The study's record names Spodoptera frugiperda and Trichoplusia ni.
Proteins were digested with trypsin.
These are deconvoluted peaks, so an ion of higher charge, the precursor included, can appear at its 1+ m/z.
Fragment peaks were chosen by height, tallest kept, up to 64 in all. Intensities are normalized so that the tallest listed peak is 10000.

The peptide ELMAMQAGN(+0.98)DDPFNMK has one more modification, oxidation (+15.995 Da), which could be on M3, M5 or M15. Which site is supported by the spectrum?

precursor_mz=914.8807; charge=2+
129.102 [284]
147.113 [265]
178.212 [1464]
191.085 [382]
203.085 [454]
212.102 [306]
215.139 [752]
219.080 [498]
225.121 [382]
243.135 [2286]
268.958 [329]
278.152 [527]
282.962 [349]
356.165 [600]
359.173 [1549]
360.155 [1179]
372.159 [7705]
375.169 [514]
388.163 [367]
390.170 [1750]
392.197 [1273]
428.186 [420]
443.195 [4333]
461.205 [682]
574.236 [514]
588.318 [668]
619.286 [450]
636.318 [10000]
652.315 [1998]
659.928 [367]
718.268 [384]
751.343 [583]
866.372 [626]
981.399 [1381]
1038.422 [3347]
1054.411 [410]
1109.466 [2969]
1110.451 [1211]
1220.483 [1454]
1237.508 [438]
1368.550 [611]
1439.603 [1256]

Localized to M3: ELM(+15.99)AMQAGN(+0.98)DDPFNMK. b(3) at 390.170, b(4) at 461.205 and y(13) at 1439.603 can be matched with the modification on M3, but not with it on M5. Supporting ion data: y(5) at 636.318, y(9) at 1038.422 and y(10) at 1109.466. Fit: M3, not M15.

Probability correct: 0.99
Explained peaks: 636.32 is y(5) | 372.16 is b(3)-H2O | 443.20 is b(4)-H2O | 1038.42 is y(9) | 1109.47 is y(10) | 243.14 is b(2) | 390.17 is b(3) | 359.17 is internal PFN | 1220.48 is y(11)-NH3 | 981.40 is y(8) | 392.20 is y(3) | 1439.60 is y(13) | 360.16 is internal DPF | 215.14 is a(2) | 461.21 is b(4) | 866.37 is y(7) | 1368.55 is y(12) | 751.34 is y(6) | 278.15 is y(2) | 375.17 is y(3)-NH3 | 574.24 is b(5)-H2O | 219.08 is internal M(+15.99)A | 203.09 is internal AM | 619.29 is y(5)-NH3 | 1237.51 is y(11) | 225.12 is b(2)-H2O | 191.09 is internal M(+15.99)A-CO | 388.16 is internal MQAG | 129.10 is y(1)-H2O | 147.11 is y(1)